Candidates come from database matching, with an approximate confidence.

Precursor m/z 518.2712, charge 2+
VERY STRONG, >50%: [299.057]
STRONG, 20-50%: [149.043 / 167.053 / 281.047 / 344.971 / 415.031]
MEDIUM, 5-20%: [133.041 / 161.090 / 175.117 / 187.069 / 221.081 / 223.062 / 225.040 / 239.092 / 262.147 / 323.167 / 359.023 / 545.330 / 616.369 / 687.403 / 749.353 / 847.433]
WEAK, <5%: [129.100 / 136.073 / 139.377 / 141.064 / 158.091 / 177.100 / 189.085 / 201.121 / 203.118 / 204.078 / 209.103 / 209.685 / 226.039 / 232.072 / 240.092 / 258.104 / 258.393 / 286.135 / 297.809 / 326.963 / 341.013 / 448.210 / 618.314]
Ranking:
  TSC[+57.0215]AASLAVR (fairly high, 90%)
Modified residues: carbamidomethylation on C3
Calculated monoisotopic mass: 1034.5179 Da
Precursor error: +9.6 ppm
Measured neutral mass: 1034.528 Da
Order taken from the database: T1-S2, S6-V9
Peaks accounted for:
- 175.117: y1 +R
- 545.330: y5
- 616.369: y6 +A
- 687.403: y7 +A
- 847.433: y8 +C[+57.0215]
- 189.085: b2 +TS
- 158.091: y1-NH3
- 161.090: a2
- 133.041: immonium C(cam)

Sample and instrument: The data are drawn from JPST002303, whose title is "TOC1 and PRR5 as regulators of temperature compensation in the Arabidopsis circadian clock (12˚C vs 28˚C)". The analysed material came from Arabidopsis thaliana. Protease: trypsin. The instrument was Orbitrap Exploris 480, and the fragmentation method was HCD.